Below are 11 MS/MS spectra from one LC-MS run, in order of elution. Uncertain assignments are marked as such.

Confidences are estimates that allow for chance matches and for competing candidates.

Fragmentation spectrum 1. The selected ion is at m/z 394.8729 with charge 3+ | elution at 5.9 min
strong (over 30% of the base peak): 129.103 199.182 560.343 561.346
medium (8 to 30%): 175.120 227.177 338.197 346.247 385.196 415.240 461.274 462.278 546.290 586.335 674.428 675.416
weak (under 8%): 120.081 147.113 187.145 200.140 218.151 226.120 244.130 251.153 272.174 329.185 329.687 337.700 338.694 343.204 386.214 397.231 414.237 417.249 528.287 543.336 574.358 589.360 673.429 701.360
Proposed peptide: RNNPDSLNPR (fairly confident)
Precursor mass error: +5.7 ppm
Protein match: Branched-chain-amino-acid aminotransferase (ilvE, A0A8S0WG78)
What each peak is:
y1	175.120
y2	272.174
y3	386.214
y5	586.335
y6	701.360
b3	385.196

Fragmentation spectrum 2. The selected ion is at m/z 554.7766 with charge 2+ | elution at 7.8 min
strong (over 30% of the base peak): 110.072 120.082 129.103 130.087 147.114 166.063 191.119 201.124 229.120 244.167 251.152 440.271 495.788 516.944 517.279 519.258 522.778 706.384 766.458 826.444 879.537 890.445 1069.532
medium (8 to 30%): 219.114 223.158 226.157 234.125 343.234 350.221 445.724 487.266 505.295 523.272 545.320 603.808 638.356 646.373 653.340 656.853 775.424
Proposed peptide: AFDEM[Oxidation]RPVK (confident)
Precursor mass error: +0.3 ppm
Protein match: Ribonuclease PH (rph, A0A8S0W1L2)
What each peak is:
y1	147.114
y3	343.234
y5	646.373
y6	775.424
y7	890.445
y7++	445.724
y8++	519.258
b2	219.114
y1-H2O	129.103
y1-NH3	130.087
y7-CH4SO	826.444
a2	191.119
prec-CH4SO++	522.778
F immonium	120.082

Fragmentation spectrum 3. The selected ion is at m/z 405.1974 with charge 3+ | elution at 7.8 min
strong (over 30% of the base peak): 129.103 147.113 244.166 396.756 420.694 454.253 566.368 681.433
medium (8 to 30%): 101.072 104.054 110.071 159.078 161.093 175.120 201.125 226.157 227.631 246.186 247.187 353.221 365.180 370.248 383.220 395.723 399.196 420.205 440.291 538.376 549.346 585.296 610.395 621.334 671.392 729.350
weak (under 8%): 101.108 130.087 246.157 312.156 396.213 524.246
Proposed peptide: QDIQGSMAHAR (confident)
Precursor mass error: +2.8 ppm
Protein match: Argininosuccinate lyase (argH, A0A8S0WM05)
What each peak is:
y1	175.120
y2	246.157
y3	383.220
y4	454.253
y4++	227.631
y5	585.296
y7	729.350
y7++	365.180
y8-H2O++	420.205
y8-NH3++	420.694
b5-H2O	524.246
a1	101.072
prec-H2O+++	399.196
M immonium	104.054
H immonium	110.071
Another precursor seems to contribute: KAGIPVPK (2+), giving y1 147.113, y2 244.166, b4 370.248, y4 440.291, b6 566.368, y6 610.395, y7 681.433

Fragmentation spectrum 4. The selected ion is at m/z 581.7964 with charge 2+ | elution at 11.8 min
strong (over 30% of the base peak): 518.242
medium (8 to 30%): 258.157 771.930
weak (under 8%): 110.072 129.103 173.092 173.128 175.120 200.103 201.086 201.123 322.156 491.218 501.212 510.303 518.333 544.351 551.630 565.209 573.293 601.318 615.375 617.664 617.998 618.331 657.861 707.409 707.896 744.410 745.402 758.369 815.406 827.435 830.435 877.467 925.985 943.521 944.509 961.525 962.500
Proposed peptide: AEAM[Oxidation]EAGLAGVK (fairly confident)
Precursor mass error: +7.1 ppm
Protein match: Methyltetrahydrofolate:corrinoid/iron-sulfur protein methyltransferase (DEACI_1271, A0A8S0W2D1)
What each peak is:
y6	544.351
y7	615.375
y10	962.500
b2	201.086
y1-H2O	129.103
a2	173.092

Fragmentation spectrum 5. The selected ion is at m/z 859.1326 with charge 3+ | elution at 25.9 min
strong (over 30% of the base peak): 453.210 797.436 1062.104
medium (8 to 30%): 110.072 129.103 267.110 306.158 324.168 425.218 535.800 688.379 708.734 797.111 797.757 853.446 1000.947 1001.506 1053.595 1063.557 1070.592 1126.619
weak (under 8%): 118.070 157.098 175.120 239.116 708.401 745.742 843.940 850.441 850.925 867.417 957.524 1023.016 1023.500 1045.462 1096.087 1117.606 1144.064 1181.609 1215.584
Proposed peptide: SVHEPLQTGLKSIDGMVPIGRGQR (tentative)
What each peak is:
y1	175.120
y10	1070.592
y10++	535.800
y20++	1062.104
y21++	1126.619
b3	324.168
b4	453.210
y21-H2O++	1117.606
b3-H2O	306.158
a4	425.218
internal HE-CO	239.116
internal HE	267.110
H immonium	110.072

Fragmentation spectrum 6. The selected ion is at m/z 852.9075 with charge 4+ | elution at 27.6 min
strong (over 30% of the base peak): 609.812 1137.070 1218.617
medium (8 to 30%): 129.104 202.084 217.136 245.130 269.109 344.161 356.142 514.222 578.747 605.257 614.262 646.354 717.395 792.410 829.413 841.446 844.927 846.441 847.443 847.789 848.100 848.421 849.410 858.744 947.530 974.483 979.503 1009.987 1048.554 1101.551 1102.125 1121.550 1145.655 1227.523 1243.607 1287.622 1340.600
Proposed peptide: NSAALESYSPEELAEM[Oxidation]SPQDAERLGIKDGER (tentative)
What each peak is:
y6	717.395
y14++	792.410
y22++	1243.607
y22+++	829.413
b2	202.084
b4	344.161
y20-H2O++	1121.550
a3	245.130

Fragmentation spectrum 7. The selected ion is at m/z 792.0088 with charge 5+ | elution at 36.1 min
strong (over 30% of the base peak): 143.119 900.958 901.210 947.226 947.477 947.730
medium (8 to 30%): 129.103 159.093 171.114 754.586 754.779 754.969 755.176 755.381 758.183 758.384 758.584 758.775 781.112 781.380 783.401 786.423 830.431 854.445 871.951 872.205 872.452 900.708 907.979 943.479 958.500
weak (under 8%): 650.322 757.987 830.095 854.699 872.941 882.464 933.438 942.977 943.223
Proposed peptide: AVWDAMRPELEAVMANQKTPGQAAKDMQTKAEQLAK (tentative)
What each peak is:
y17++	907.979
y18++	958.500
y22+++	786.423
y23+++	830.095
y34^5	757.987
b2	171.114
y1-H2O	129.103
a2	143.119
W immonium	159.093
y34^5 iso1	758.183
y34^5 iso2	758.384
y34^5 iso3	758.584
y23+++ iso1	830.431

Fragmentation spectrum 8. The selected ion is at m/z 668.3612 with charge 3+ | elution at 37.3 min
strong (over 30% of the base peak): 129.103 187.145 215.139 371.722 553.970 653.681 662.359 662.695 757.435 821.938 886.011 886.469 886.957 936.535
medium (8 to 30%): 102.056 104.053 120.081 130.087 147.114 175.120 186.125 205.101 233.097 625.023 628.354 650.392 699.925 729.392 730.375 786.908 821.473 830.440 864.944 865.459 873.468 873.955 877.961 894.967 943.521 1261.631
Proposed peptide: TLETMTRWLESLRNPR (fairly confident)
Precursor mass error: +9.9 ppm
Protein match: Ribonuclease TTHA0252 (DEACI_2522, A0A8S0WGF7)
What each peak is:
y1	175.120
y6++	371.722
y13++	830.440
y13+++	553.970
y14++	894.967
b2	215.139
b10	1261.631
y13-NH3++	821.938
a2	187.145
prec-H2O+++	662.359
E immonium	102.056
M immonium	104.053
prec-H2O+++ iso1	662.695

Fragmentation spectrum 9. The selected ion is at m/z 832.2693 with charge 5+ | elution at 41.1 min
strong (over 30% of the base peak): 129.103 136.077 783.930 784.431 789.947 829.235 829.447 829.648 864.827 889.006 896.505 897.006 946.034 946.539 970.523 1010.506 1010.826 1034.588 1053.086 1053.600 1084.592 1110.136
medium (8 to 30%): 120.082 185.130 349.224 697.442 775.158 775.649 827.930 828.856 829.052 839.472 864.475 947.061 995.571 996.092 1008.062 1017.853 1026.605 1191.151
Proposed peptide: IAVLDRTKEPGSLGEPLYLDVVNVFYGRETKPVIVGGR (fairly confident)
Precursor mass error: +10.0 ppm
Protein match: Pyruvate:ferredoxin oxidoreductase (DEACI_1060, A0A8S0XVN2)
What each peak is:
y7	697.442
y7++	349.224
y14++	789.947
y15++	839.472
y16++	896.505
y17++	946.034
y18++	995.571
y19++	1053.086
y21++	1191.151
y23+++	864.475
b2	185.130
b9	1026.605
b15++	783.930
b17++	889.006
b18++	970.523
b20++	1084.592
prec-NH3^5	828.856
F immonium	120.082
Y immonium	136.077
b15++ iso1	784.431
prec-NH3^5 iso1	829.052
y16++ iso1	897.006
y17++ iso1	946.539

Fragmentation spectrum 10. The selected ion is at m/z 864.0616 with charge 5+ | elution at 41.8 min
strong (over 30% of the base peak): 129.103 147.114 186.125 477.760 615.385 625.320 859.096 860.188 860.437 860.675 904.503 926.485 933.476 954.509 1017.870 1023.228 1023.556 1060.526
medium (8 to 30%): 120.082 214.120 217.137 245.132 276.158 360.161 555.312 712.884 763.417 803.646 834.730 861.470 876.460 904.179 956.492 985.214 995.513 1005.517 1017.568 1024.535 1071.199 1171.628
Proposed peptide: NVVLDKKFGSPLITNDGVTIAREIELEDPFENM[Oxidation]GAQLVK (tentative)
What each peak is:
y1	147.114
y6	615.385
y8	876.460
y9	1005.517
y11++	625.320
y23+++	859.096
b2	214.120
b25+++	904.179
b28+++	1023.228
y1-H2O	129.103
a2	186.125
prec-H2O^5	860.437
F immonium	120.082
b28+++ iso1	1023.556

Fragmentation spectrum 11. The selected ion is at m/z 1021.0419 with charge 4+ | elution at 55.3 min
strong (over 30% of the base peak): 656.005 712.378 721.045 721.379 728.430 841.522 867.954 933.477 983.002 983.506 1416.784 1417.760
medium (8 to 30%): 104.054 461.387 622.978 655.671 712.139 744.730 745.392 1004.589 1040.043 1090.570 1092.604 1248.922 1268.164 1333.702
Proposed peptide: RPEPKPNSEQFIPVDMVITAVGQMPDLSYLPLTLER (tentative)
What each peak is:
y6	728.430
y7	841.522
y8	1004.589
y12	1416.784
b12++	712.378
b15++	867.954
b16++	933.477
b17++	983.002
b17+++	655.671
M immonium	104.054
b17+++ iso1	656.005
b17++ iso1	983.506

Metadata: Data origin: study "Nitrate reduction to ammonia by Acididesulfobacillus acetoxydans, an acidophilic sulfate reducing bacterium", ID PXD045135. Origin (species): Acididesulfobacillus acetoxydans. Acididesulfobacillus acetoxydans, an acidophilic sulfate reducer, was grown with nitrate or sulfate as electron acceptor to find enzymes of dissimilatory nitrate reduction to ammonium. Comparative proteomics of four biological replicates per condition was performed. Sample conditions: strain: DSM 29876; material: cells; medium: anoxic basal medium with glycerol and yeast extract; time: mid-exponential phase; treatment: sulfate as electron acceptor (20 mM sulfate). Digestion protease: trypsin. Fragmentation by HCD; spectra measured on Orbitrap Exploris 480.